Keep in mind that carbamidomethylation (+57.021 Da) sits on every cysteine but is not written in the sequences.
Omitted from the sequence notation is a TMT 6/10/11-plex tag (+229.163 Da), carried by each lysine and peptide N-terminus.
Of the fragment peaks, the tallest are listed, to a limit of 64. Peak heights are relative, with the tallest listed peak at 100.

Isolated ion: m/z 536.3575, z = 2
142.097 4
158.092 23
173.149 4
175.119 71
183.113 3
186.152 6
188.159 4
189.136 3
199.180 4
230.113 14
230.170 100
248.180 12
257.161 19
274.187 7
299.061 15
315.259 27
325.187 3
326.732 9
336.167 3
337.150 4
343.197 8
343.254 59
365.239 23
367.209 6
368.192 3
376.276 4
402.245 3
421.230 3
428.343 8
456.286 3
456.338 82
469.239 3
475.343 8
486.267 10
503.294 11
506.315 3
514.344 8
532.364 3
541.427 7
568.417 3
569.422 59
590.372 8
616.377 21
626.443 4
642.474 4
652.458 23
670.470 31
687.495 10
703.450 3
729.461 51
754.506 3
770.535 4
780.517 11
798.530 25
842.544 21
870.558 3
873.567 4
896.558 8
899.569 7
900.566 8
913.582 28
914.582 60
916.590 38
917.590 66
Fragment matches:
158.09  y(1)-NH3
175.12  y(1)
230.11  internal TQ
230.17  whole tag
257.16  y(2)-NH3
274.19  y(2)
315.26  a(1)
325.19  internal ITQ-H2O
343.20  internal ITQ
343.25  b(1)
365.24  y(6)^2
402.25  y(3)
428.34  a(2)
456.34  b(2)
486.27  y(4)-NH3
503.29  y(4)
541.43  a(3)
569.42  b(3)
616.38  y(5)
642.47  a(4)
652.46  b(4)-H2O
670.47  b(4)
729.46  y(6)
770.54  a(5)
780.52  b(5)-H2O
798.53  b(5)
Sequence: LIITQVR 80% or LLLTQVR 15%

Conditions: The biological source of the sample is Homo sapiens. The digest was prepared with trypsin. Tandem mass spectra were obtained on Q Exactive by means of HCD fragmentation.